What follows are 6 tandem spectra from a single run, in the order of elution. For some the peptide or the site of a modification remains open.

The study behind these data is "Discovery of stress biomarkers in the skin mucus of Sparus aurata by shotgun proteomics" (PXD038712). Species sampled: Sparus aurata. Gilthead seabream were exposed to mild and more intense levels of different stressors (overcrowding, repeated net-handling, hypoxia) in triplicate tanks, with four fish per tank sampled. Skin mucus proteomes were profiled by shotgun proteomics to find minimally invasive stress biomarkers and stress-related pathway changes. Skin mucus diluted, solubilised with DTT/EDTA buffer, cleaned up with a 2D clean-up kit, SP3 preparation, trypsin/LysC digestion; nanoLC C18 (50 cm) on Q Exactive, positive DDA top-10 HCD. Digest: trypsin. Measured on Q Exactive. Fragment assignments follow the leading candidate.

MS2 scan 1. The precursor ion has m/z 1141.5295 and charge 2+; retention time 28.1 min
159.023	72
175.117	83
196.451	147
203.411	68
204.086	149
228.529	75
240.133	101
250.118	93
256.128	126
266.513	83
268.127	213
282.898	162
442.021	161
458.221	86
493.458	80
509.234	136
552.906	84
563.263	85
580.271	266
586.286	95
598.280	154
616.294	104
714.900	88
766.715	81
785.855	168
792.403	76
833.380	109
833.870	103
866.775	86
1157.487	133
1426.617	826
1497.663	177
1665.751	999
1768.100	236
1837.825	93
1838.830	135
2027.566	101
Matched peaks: none made
Assignment: no peptide assigned

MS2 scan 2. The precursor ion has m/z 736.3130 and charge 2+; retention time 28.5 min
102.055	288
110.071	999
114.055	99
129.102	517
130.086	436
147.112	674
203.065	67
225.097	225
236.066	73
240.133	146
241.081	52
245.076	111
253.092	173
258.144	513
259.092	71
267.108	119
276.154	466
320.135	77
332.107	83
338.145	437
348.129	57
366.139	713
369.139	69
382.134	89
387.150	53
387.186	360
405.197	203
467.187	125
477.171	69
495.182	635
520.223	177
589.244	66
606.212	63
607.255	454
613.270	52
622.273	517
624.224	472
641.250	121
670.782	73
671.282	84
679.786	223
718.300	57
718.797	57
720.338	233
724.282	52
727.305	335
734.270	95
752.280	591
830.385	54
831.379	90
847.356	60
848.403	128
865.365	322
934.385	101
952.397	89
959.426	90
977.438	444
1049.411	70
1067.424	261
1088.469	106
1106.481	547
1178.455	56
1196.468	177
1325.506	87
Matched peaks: none made
Assignment: unidentified

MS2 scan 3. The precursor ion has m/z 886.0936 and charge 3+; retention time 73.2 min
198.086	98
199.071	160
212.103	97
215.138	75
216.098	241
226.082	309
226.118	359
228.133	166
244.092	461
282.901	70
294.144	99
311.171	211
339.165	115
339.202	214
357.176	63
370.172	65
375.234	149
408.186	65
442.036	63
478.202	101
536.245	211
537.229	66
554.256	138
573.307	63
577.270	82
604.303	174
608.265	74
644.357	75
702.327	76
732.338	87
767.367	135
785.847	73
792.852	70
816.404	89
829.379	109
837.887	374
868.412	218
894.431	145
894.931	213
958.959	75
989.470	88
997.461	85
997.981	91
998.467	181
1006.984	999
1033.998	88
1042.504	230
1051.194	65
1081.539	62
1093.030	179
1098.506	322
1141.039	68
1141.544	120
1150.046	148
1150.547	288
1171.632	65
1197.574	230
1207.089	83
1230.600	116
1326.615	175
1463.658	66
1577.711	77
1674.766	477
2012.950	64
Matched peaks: none made
Assignment: no confident match

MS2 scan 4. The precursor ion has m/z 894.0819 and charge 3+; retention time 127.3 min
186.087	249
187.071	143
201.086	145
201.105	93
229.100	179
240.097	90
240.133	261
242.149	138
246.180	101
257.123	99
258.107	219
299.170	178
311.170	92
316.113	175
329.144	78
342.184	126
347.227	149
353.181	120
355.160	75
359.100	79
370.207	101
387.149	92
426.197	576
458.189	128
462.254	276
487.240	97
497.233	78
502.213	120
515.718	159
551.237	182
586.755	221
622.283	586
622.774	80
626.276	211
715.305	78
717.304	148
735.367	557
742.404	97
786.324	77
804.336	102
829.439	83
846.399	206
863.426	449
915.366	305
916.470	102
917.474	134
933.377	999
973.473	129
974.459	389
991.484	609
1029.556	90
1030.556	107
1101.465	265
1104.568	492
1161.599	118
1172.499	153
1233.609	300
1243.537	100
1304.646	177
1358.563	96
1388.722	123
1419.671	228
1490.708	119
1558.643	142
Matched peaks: none made
Assignment: no peptide assigned

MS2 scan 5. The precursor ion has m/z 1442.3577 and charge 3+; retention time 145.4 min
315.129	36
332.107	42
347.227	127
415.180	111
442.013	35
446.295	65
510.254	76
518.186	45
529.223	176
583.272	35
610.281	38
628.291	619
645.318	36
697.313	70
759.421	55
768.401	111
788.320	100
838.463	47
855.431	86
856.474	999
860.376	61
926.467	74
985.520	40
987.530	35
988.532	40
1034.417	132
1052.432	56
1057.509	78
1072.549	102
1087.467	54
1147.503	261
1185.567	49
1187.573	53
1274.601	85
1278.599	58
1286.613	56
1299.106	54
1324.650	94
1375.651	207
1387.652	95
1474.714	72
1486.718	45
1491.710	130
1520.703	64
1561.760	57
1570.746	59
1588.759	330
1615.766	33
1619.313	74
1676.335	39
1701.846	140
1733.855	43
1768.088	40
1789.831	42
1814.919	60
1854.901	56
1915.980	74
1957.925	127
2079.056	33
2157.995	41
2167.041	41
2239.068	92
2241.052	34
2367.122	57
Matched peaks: none made
Assignment: none found

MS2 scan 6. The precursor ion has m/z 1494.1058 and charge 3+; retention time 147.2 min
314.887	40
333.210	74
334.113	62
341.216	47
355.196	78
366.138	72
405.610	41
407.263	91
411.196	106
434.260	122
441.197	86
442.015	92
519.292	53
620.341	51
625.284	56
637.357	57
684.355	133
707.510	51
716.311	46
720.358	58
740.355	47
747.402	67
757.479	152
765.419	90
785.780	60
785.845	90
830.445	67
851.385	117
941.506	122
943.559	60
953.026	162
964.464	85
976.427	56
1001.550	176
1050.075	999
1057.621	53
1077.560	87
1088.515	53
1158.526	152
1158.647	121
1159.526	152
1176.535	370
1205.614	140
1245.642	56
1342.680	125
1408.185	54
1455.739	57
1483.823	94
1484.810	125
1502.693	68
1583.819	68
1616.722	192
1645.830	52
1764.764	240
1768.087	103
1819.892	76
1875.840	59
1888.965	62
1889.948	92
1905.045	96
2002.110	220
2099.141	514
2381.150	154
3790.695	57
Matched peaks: none made
Assignment: no peptide assigned